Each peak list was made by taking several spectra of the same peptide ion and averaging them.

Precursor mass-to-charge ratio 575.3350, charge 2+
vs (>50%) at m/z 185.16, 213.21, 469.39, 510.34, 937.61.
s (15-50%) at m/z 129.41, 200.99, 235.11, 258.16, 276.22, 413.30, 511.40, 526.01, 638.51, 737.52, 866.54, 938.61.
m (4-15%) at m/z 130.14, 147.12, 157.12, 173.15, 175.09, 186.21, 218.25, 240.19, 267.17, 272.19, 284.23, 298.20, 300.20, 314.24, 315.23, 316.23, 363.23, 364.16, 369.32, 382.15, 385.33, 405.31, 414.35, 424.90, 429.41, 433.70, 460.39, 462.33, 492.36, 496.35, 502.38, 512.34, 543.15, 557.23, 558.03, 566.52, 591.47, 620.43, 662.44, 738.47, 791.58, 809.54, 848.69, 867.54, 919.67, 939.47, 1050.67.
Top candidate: VLAEVKPHEK 99%
Modified residues: none; Chemical formula: C52H88N14O15; Calculated mass: 1148.6554 Da; Share of listed intensity explained: 73%; Order not shown by the fragments: P7-H8
Assigned peaks: y8 at 937.61 | a2 at 185.16 | y4 at 510.34 | b2 at 213.21 | y8^2 at 469.39 | y9^2 at 526.01 | y6 at 737.52 | y3 or b4 at 413.30 | y8 M+1 at 938.61 | y7 at 866.54 | y5 at 638.51 | y2 at 276.22 | y2-H2O at 258.16 | y4 M+1 at 511.40 | b3 at 284.23 | y7-H2O^2 at 424.90 | y1 at 147.12 | y6 M+1 at 738.47 | y4-H2O at 492.36 | y7 M+1 at 867.54 | y6^2 or b7^2 at 369.32 | parent-H2O^2 at 566.52 | y5-H2O at 620.43 | a4 at 385.33 | y9 at 1050.67 | b5 at 512.34 | y8-H2O at 919.67 | y1-NH3 at 130.14

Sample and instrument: The sample under study is from Zea mays. Precursors were fragmented using HCD. MS2 resolution: low (0.5 m/z tolerance).